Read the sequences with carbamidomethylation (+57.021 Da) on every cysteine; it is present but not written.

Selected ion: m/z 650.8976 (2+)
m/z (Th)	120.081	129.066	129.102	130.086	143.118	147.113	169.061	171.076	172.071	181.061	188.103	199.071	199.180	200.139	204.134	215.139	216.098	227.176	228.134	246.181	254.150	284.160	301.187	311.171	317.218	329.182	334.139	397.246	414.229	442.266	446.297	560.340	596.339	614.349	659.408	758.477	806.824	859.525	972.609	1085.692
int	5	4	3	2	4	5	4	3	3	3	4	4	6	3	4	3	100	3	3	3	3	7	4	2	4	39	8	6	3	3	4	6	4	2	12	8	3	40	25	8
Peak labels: 147.11 y1; 246.18 y2; 446.30 y4; 560.34 y5; 659.41 y6; 758.48 y7; 859.53 y8; 972.61 y9; 1085.69 y10; 216.10 b2; 329.18 b3; 442.27 b4; 129.10 y1-18; 130.09 y1-17; 199.07 b2-17; 311.17 b3-18; 188.10 a2; 301.19 a3; 199.18 int(II-28); 200.14 int(NI-28); 215.14 int(IT); 227.18 int(II); 228.13 int(NI)
Top candidate: TNIITVVNSLVK
ID confidence: confident, 99%
Mods: none
Formula: C58H105N15O18
Error: +3.4 ppm
Bond coverage: 9 of 11
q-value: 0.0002
Species: Psylliodes chrysocephalus
Residues the ladder does not order: T1-N2, S9-L10

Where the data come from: Sample source (organism): Psylliodes chrysocephalus. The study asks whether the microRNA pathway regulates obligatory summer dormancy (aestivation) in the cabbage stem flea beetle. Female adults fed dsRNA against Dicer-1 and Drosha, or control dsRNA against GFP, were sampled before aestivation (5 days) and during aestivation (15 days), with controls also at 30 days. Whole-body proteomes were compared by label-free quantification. Experimental condition: material: whole body, adult females (pool of 4). The protease used was trypsin. The peptide ions were fragmented by HCD; the mass spectrometer was Q Exactive.